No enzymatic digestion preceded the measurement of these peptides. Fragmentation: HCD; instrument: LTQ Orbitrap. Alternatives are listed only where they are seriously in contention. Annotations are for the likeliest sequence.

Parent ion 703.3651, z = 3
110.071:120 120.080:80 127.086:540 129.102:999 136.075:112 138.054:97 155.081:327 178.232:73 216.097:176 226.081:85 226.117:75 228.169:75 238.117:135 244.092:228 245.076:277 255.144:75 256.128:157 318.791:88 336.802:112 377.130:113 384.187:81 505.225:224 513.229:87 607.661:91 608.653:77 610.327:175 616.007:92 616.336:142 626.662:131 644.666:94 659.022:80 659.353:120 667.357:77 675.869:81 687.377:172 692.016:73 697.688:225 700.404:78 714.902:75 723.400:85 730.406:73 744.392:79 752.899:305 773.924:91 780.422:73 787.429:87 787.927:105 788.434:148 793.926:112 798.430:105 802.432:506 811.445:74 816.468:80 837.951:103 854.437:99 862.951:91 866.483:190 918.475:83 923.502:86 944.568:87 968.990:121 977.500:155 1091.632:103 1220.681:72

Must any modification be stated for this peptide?
No, none.

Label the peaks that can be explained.
127.086 [a2], 802.432 [b14++], 155.081 [b2], 752.899 [b13++], 245.076 [y2-H2O], 244.092 [int(NE)], 697.688 [precursor-NH3+++], 505.225 [y4], 866.483 [b15++], 216.097 [int(NE-CO)], 687.377 [b12++], 256.128 [b3], 977.500 [y16++], 238.117 [b3-H2O], 968.990 [y16-NH3++], 377.130 [y3], 793.926 [b14-NH3++], 798.430 [y13++], 854.437 [y14-NH3++], 862.951 [y14++], 513.229 [b5], 923.502 [b16++], 226.081 [int(NE-H2O)], 918.475 [y15-NH3++], 384.187 [b4], 120.080 [immonium F], 744.392 [b13-NH3++], 228.169 [int(VK)]

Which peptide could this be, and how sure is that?
* GPTQEFKKRTTVMVKNED | 99%

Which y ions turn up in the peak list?
y3, y4, y13, y14 and y16.

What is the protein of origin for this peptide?
Alpha-2-macroglobulin (A2M, P01023), residues 109 to 126.

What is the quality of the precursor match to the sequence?
Calculation gives m/z 703.3650, hence an error of +0.1 ppm.

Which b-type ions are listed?
b2, b3, b4, b5, b12, b13, b14, b15 and b16.